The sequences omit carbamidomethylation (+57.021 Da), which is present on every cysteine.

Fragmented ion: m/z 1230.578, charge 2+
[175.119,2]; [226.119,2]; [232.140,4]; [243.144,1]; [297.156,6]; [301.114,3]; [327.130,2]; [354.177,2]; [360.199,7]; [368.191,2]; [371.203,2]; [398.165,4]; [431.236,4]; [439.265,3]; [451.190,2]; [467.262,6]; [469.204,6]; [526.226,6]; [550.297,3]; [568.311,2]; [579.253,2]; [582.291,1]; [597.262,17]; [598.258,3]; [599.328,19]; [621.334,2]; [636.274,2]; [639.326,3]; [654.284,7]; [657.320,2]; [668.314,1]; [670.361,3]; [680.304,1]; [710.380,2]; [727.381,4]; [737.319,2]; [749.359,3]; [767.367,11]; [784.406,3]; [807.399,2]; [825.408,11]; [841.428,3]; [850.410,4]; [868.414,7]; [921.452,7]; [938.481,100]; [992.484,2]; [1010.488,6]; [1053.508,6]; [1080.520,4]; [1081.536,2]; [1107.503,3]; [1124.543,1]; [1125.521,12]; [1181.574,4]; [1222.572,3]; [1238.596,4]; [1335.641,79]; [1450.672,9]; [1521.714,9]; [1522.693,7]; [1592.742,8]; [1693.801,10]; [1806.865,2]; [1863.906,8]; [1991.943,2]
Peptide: AGGDPAGAGLTAADPGGADPGGGAPAAGAGR
Confidence: high
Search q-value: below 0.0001
From protein: Riboflavin synthase (ribC, Q0RF93)
Position in protein: 45-75
Species: Frankia alni
Observed mass: 2459.141 Da
Annotation: {"938.481": "y12+", "1335.641": "y17+", "599.328": "y7+", "597.262": "b8+", "1125.521": "b14+", "767.367": "b10+", "1693.801": "y21+", "1521.714": "y19+", "1450.672": "y18+", "1592.742": "y20+", "1863.906": "y23+", "921.452": "b12-H2O+", "1522.693": "b19+", "654.284": "b9+", "360.199": "y4+", "868.414": "b11+", "469.204": "b6+", "1053.508": "y13+", "467.262": "PAGAGL internal", "526.226": "b7+", "1010.488": "b13+", "297.156": "PAGA internal", "398.165": "b5+", "1238.596": "y16+", "850.410": "b11-H2O+", "232.140": "y2+", "1181.574": "y15+", "1080.520": "y27++", "431.236": "y5+", "727.381": "y9+", "301.114": "b4+", "670.361": "y8+", "1107.503": "b14-H2O+", "749.359": "b10-H2O+", "1222.572": "b15+", "784.406": "y10+", "841.428": "y11+", "992.484": "b13-H2O+", "175.119": "y1+", "579.253": "b8-H2O+", "1991.943": "y25+", "368.191": "PAAGA internal", "226.119": "PAG internal", "354.177": "PAGAG internal", "1806.865": "y22+", "636.274": "b9-H2O+", "327.130": "GGDP internal", "451.190": "b6-H2O+", "1124.543": "y14+", "582.291": "y7-NH3+", "668.314": "y17++"}

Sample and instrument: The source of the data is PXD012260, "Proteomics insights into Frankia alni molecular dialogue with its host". The specimen is from Frankia alni ACN14a. Experimental condition: strain: ACN14a. The digest was prepared with trypsin. Analysis was carried out on Q Exactive.